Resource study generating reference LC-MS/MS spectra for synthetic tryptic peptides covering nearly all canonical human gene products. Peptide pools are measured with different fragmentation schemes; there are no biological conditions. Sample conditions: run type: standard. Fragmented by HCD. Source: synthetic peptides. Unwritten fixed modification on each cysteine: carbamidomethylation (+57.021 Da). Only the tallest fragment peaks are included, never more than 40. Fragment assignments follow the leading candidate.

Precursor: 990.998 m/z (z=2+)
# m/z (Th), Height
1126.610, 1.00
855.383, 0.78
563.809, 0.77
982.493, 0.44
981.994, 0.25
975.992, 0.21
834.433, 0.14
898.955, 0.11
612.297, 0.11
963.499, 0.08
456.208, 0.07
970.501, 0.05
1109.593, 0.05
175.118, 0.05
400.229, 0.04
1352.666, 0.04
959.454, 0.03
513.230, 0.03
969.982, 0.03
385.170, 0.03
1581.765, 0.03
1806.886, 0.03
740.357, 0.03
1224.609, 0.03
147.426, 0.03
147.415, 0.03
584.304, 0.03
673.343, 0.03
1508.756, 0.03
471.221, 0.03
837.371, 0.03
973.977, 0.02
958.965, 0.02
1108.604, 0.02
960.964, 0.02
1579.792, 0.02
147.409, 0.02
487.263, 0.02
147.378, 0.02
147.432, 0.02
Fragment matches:
1126.610,y10
855.383,b9
563.809,y10++
982.493,parent-NH3++
981.994,parent-H2O++
834.433,y16++
898.955,y17++
612.297,b7
456.208,b5
1109.593,y10-NH3
175.118,y1
400.229,y4
1352.666,y12-NH3
513.230,b6
385.170,b4
1581.765,b15
1806.886,b18
740.357,b8
1224.609,y11-NH3
584.304,a7
673.343,y6
1508.756,y14-NH3
837.371,b9-H2O
1108.604,y10-H2O
1579.792,y15-NH3
487.263,y5
Peptide: SPEAAGVQDPSLRWSPGAR
Assignment confidence: 0.99
Lower-ranked matches: none
Modifications: none | Explained intensity: 87% | Bonds covered: 12 of 18 | Precursor neutral mass: 1979.981 Da | Order not shown by the fragments: S1-P2, P10-R13, P16-A18